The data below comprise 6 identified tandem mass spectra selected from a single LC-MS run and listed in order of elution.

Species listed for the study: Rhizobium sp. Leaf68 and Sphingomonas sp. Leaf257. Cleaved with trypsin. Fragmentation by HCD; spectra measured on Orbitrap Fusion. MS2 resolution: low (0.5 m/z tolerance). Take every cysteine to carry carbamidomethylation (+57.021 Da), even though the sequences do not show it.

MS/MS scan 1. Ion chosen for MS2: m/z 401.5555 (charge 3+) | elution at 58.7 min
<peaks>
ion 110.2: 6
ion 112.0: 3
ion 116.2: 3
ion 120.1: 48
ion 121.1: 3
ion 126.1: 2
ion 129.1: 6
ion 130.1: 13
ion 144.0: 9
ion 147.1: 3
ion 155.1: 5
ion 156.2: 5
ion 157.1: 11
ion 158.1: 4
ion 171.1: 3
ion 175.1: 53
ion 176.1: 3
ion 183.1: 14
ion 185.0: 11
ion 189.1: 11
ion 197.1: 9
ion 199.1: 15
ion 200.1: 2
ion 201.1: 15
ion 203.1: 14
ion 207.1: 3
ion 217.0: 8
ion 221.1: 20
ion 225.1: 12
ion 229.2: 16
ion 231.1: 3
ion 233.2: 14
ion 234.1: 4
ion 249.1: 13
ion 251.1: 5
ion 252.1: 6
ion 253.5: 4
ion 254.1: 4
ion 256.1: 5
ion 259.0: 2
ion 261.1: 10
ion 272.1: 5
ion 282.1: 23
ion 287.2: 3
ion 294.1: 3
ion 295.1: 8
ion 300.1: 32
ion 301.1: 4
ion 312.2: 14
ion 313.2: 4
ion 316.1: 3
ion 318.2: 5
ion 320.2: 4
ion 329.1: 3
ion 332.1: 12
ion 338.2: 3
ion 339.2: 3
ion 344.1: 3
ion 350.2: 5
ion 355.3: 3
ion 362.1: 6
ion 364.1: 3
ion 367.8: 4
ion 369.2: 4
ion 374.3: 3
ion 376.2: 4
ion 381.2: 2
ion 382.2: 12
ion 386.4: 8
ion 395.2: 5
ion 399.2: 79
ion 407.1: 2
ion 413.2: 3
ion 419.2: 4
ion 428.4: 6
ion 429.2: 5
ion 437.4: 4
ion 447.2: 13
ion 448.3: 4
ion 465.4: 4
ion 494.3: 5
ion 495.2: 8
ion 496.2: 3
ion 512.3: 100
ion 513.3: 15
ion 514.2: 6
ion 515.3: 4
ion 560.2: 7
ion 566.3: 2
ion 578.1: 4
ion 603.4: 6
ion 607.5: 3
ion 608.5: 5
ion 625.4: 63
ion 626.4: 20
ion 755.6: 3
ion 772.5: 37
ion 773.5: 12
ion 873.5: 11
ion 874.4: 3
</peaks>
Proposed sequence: IDTTFLISHR, probability 99%
Molecular formula: C54H87N15O16
Calculated mass: 1201.6455 Da
Matched intensity: 51%
Peak labels: 110.2 = immonium H, 120.1 = immonium F, 157.1 = y1-H2O or y2²⁺, 175.1 = y1, 201.1 = a2, 229.2 = b2, 312.2 = y2, 382.2 = y3-NH3, 399.2 = y3, 494.3 = y4-H2O, 495.2 = y4-NH3, 496.2 = y4-NH3 13C, 512.3 = y4, 513.3 = y4 13C, 625.4 = y5, 626.4 = y5 13C, 772.5 = y6, 773.5 = y6 13C, 873.5 = y7 or b8-H2O

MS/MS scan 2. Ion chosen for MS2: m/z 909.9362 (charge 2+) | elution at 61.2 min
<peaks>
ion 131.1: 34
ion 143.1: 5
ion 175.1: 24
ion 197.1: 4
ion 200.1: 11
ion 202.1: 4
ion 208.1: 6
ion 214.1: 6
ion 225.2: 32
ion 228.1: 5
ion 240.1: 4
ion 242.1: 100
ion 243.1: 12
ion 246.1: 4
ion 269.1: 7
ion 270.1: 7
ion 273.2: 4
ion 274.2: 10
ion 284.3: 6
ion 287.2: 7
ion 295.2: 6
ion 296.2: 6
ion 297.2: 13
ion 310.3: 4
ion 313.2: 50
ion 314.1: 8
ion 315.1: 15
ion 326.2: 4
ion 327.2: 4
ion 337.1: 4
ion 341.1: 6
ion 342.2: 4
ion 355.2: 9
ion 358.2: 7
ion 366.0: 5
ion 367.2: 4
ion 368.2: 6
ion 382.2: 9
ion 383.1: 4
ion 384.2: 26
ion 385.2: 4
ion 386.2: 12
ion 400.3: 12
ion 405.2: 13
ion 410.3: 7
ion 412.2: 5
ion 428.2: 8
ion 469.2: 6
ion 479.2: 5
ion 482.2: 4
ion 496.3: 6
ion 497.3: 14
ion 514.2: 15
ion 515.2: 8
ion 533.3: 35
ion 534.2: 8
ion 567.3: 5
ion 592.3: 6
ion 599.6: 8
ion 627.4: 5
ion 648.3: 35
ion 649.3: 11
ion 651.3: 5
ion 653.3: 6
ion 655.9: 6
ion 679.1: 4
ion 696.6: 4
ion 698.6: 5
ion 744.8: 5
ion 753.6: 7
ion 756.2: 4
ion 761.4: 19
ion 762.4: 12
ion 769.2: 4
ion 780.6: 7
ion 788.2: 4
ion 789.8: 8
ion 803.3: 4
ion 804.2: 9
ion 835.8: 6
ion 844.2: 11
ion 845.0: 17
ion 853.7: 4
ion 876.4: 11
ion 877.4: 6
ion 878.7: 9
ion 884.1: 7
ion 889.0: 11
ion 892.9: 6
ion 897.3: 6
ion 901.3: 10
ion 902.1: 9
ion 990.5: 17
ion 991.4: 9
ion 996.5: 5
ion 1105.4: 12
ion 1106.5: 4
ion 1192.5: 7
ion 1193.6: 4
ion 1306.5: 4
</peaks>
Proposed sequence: IQASGGLSDNDIDQMVR, probability 99%
Molecular formula: C73H123N23O29S
Calculated mass: 1817.8578 Da
Matched intensity: 52%
Peak labels: 175.1 = y1, 214.1 = a2, 225.2 = b2-NH3, 242.1 = b2, 274.2 = y2, 295.2 = b3-H2O, 296.2 = b3-NH3, 313.2 = b3, 382.2 = b4-H2O, 400.3 = b4, 405.2 = y3, 496.3 = b6-H2O, 497.3 = b6-NH3, 514.2 = b6, 533.3 = y4, 534.2 = y4 13C, 627.4 = b7, 648.3 = y5, 649.3 = y5 13C, 653.3 = y11²⁺, 761.4 = y6, 762.4 = y6 13C, 789.8 = y15²⁺, 876.4 = y7, 877.4 = y7 13C, 901.3 = precursor-H2O²⁺, 990.5 = y8, 991.4 = y8 13C, 1105.4 = y9, 1106.5 = y9 13C, 1192.5 = y10, 1193.6 = y10 13C

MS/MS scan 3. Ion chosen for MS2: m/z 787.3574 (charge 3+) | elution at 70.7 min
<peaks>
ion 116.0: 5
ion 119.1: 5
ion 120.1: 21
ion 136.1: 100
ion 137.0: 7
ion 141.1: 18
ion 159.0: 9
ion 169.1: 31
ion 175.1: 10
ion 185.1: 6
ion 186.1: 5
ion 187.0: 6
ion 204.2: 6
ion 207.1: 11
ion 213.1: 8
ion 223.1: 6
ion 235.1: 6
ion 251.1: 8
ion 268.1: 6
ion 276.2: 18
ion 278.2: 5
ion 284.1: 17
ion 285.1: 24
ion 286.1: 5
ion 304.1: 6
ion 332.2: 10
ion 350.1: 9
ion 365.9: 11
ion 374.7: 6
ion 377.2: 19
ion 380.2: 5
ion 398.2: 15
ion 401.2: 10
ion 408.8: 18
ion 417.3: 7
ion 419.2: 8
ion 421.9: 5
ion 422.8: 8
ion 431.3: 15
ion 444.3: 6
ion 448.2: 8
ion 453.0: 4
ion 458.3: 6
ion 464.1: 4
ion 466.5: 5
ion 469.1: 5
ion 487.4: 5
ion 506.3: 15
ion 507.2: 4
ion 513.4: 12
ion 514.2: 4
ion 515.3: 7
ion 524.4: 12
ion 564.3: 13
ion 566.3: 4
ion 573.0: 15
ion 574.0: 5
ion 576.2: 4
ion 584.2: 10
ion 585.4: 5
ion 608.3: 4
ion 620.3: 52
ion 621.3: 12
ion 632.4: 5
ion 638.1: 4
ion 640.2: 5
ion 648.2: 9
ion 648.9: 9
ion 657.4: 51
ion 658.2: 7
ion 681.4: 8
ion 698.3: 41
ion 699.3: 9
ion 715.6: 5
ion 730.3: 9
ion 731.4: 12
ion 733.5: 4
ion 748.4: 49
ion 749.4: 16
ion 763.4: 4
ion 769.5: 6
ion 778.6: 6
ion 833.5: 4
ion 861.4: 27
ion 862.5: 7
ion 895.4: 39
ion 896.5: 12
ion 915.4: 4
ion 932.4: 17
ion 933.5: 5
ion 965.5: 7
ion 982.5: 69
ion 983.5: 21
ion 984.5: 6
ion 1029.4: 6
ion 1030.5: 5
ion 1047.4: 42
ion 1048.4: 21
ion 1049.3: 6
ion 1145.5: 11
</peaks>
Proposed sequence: FHLDANYADPAYSFQNETTR, probability 99%
Molecular formula: C105H146N28O35
Calculated mass: 2359.0505 Da
Matched intensity: 67%
Peak labels: 120.1 = immonium F, 136.1 = immonium Y, 175.1 = y1, 276.2 = y2, 285.1 = b2, 374.7 = y6²⁺, 377.2 = y3, 380.2 = b3-H2O, 398.2 = b3, 431.3 = b7²⁺, 448.2 = y7²⁺, 506.3 = y4, 507.2 = y4 13C, 513.4 = b4, 514.2 = b4 13C, 524.4 = b9²⁺, 566.3 = b5-H2O, 573.0 = b10²⁺, 584.2 = b5, 585.4 = b5 13C, 608.3 = b11²⁺, 620.3 = y5, 621.3 = y5 13C, 657.4 = y11²⁺, 698.3 = b6, 699.3 = b6 13C, 730.3 = y6-H2O, 731.4 = y6-NH3, 733.5 = b13²⁺, 748.4 = y6, 749.4 = y6 13C, 861.4 = b7, 862.5 = b7 13C, 895.4 = y7, 896.5 = y7 13C, 932.4 = b8, 933.5 = b8 13C, 982.5 = y8, 983.5 = y8 13C, 1047.4 = b9, 1048.4 = b9 13C, 1145.5 = y9

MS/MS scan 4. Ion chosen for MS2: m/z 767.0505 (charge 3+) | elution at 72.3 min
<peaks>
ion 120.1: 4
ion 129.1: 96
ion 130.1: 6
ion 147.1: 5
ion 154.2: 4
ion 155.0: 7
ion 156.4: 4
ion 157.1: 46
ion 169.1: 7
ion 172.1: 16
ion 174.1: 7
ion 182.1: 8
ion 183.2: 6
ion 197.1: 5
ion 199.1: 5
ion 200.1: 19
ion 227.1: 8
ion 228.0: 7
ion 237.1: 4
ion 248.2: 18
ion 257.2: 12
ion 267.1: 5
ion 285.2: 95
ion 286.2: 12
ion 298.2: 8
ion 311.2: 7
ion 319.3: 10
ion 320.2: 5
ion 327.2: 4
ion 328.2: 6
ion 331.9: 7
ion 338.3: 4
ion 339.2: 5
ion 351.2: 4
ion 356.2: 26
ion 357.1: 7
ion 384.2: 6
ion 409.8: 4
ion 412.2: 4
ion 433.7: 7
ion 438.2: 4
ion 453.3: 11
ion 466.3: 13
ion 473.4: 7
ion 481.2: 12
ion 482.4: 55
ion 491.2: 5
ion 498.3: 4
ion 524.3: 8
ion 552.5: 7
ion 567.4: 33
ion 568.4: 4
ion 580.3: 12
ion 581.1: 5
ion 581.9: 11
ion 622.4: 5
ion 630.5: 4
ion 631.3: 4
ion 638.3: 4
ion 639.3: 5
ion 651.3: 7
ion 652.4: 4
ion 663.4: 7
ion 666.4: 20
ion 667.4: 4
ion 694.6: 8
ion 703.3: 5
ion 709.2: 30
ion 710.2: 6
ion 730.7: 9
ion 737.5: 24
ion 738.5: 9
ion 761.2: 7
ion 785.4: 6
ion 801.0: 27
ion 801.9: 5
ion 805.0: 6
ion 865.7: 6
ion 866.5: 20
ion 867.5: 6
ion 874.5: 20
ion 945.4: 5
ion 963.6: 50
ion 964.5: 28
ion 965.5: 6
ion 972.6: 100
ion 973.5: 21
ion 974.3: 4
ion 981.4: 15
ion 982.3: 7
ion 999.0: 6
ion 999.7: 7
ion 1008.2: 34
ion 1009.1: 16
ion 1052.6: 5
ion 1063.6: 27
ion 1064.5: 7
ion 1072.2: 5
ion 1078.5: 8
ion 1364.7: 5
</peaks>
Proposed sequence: GVQAPVFHVNGDDPEAVTFATK, probability 99%
Molecular formula: C103H155N27O33
Calculated mass: 2298.1281 Da
Matched intensity: 62%
Peak labels: 120.1 = immonium F, 129.1 = a2 or y1-H2O, 147.1 = y1, 157.1 = b2, 227.1 = b5²⁺, 248.2 = y2, 257.2 = a3, 267.1 = b3-H2O, 285.2 = b3, 319.3 = y3, 338.3 = b4-H2O, 339.2 = b4-NH3, 356.2 = b4, 357.1 = b4 13C, 453.3 = b5, 466.3 = y4, 482.4 = y9²⁺, 552.5 = b6, 567.4 = y5, 568.4 = y5 13C, 666.4 = y6, 667.4 = y6 13C, 737.5 = y7, 738.5 = y7 13C, 801.0 = y15²⁺, 866.5 = y8, 867.5 = y8 13C, 874.5 = y16²⁺, 963.6 = y9, 964.5 = y9 13C, 972.6 = y18²⁺, 1008.2 = y19²⁺, 1072.2 = y20²⁺, 1078.5 = y10, 1364.7 = y13

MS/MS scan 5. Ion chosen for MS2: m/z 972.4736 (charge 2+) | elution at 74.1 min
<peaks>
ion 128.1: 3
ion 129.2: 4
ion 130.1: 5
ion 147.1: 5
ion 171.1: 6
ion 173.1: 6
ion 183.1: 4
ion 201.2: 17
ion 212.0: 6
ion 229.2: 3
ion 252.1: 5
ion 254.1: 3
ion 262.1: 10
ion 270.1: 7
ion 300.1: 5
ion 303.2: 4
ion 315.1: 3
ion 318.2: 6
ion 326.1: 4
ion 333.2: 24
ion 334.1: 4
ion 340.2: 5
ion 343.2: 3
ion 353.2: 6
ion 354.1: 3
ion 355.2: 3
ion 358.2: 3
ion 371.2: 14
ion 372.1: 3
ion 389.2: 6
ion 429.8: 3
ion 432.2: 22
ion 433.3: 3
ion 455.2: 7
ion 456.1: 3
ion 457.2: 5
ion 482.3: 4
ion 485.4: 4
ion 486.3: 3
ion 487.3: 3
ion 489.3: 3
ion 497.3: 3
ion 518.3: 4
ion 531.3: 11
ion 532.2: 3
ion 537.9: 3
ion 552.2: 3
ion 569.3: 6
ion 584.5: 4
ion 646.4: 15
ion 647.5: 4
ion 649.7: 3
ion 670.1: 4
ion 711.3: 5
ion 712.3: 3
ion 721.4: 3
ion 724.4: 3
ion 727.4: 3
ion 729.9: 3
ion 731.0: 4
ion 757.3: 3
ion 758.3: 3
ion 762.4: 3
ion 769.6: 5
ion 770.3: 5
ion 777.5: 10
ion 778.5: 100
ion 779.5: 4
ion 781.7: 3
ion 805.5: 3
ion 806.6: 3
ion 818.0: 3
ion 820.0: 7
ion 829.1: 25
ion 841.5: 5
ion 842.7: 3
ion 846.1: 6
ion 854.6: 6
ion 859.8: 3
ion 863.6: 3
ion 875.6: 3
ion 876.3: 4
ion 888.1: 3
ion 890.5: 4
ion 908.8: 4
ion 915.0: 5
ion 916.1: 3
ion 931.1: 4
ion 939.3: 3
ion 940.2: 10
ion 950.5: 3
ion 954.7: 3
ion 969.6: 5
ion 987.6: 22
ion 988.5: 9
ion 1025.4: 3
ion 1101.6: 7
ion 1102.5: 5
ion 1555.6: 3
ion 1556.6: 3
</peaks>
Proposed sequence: VTSTPNQDNPLMDVVADK, probability 99%
Molecular formula: C81H134N22O31S
Calculated mass: 1942.9306 Da
Matched intensity: 56%
Peak labels: 129.2 = y1-H2O, 130.1 = y1-NH3, 147.1 = y1, 173.1 = a2, 183.1 = b2-H2O, 201.2 = b2, 262.1 = y2, 270.1 = b3-H2O, 333.2 = y3, 371.2 = b4-H2O, 372.1 = b4-H2O 13C, 389.2 = b4, 432.2 = y4, 433.3 = y4 13C, 531.3 = y5, 532.2 = y5 13C, 646.4 = y6, 647.5 = y6 13C, 711.3 = b7-NH3, 777.5 = y7, 778.5 = y14²⁺, 829.1 = y15²⁺, 890.5 = y8, 969.6 = y9-H2O, 987.6 = y9, 988.5 = y9 13C, 1101.6 = y10, 1102.5 = y10 13C

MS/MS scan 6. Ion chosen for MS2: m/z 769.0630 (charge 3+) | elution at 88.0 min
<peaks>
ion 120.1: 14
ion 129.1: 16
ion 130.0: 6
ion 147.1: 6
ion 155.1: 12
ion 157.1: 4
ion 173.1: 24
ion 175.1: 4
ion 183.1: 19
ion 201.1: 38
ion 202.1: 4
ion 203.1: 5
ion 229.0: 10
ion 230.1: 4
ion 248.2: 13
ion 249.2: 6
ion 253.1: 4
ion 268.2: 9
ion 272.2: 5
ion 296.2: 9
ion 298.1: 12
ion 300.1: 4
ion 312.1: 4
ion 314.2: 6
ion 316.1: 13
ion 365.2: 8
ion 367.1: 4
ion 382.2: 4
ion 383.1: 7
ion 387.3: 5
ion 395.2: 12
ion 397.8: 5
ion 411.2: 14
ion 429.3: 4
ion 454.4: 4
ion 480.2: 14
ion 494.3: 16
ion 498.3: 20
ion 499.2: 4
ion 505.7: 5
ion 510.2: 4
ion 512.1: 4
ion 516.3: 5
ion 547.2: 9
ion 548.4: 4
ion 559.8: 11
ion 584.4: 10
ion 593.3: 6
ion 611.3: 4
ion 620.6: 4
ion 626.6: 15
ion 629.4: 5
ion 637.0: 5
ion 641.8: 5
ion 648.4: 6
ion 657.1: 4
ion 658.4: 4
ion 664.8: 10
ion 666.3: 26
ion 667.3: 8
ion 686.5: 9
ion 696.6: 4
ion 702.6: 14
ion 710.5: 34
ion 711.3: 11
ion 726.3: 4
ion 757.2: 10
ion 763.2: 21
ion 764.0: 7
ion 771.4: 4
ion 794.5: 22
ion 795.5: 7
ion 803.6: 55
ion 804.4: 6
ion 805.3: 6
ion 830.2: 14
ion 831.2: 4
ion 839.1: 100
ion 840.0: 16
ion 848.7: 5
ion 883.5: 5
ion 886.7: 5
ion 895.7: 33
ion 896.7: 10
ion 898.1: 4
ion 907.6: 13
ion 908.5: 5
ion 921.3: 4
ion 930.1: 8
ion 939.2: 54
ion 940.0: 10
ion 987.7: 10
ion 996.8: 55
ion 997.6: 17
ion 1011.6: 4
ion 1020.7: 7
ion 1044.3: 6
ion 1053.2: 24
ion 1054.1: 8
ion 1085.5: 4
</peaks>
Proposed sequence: EALDSLAADHDFLLKGDVFTK, probability 99%
Molecular formula: C104H161N25O34
Calculated mass: 2304.1638 Da
Matched intensity: 66%
Peak labels: 120.1 = immonium F, 129.1 = y1-H2O, 147.1 = y1, 173.1 = a2, 183.1 = b2-H2O, 201.1 = b2, 248.2 = y2, 296.2 = b3-H2O, 314.2 = b3, 395.2 = y3, 397.8 = y7²⁺, 411.2 = b4-H2O, 429.3 = b4, 494.3 = y4, 498.3 = b5-H2O, 499.2 = b5-H2O 13C, 516.3 = b5, 559.8 = y15³⁺, 584.4 = y10²⁺, 611.3 = b6-H2O, 626.6 = y17³⁺, 629.4 = b6, 648.4 = y6-H2O, 664.8 = y18³⁺, 666.3 = y6, 667.3 = y6 13C, 702.6 = y19³⁺, 710.5 = y12²⁺, 763.2 = precursor-H2O³⁺, 771.4 = b8, 794.5 = y7, 795.5 = y7 13C, 803.6 = y14²⁺, 839.1 = y15²⁺, 895.7 = y16²⁺, 907.6 = y8, 908.5 = y8 13C, 939.2 = y17²⁺, 996.8 = y18²⁺, 1053.2 = y19²⁺